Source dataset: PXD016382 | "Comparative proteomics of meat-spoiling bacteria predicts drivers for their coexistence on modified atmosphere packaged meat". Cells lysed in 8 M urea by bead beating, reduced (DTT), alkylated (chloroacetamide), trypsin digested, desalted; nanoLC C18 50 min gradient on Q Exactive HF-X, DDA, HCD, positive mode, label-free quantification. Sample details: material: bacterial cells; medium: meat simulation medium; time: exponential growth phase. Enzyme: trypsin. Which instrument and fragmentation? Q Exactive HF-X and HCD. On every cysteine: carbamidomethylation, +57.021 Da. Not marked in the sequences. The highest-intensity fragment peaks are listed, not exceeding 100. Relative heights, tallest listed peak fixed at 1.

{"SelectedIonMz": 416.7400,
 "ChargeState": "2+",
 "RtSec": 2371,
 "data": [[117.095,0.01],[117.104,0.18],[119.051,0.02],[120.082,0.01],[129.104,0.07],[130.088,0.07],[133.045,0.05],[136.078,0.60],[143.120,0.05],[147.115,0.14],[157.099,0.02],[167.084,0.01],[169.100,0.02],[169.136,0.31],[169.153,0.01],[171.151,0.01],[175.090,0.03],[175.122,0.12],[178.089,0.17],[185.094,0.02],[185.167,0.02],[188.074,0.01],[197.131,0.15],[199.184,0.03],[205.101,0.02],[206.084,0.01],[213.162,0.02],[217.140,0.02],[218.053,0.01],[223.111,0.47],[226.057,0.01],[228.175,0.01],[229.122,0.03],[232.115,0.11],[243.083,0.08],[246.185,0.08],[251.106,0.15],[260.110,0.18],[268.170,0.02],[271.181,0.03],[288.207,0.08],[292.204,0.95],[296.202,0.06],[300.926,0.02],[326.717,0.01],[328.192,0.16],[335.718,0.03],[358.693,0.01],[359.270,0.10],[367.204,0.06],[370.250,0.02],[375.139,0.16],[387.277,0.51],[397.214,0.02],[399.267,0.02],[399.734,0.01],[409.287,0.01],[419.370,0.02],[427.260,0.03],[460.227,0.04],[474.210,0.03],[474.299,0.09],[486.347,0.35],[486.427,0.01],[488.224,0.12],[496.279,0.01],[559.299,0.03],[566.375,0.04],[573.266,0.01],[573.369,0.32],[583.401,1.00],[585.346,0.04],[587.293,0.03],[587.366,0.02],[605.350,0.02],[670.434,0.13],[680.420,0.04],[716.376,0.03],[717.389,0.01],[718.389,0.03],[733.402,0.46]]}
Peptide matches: {"VCVDLVK": "confident"}
Chemical formula: C36H65N9O11S; Mass error: +15.6 ppm; Intensity explained: 22%; Bonds covered: 6 of 6; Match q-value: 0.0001; Measured neutral mass: 831.465 Da
Peak annotations: 129.104 = y1-H2O+, 130.088 = y1-NH3+, 133.045 = immonium C(cam), 147.115 = y1+, 228.175 = y2-H2O+, 232.115 = a2+, 246.185 = y2+, 260.110 = b2+, 358.693 = y6-NH3++, 359.270 = y3+, 367.204 = y6++, 474.210 = b4+, 474.299 = y4+, 559.299 = a5+, 573.369 = y5+, 587.293 = b5+, 716.376 = y6-NH3+, 733.402 = y6+
Probably mixed in: YSPVVLR, 2+, precursor 417.25. Ions: 175.122 = y1+, 251.106 = b2+, 288.207 = y2+, 387.277 = y3+, 486.347 = y4+, 583.401 = y5+, 670.434 = y6+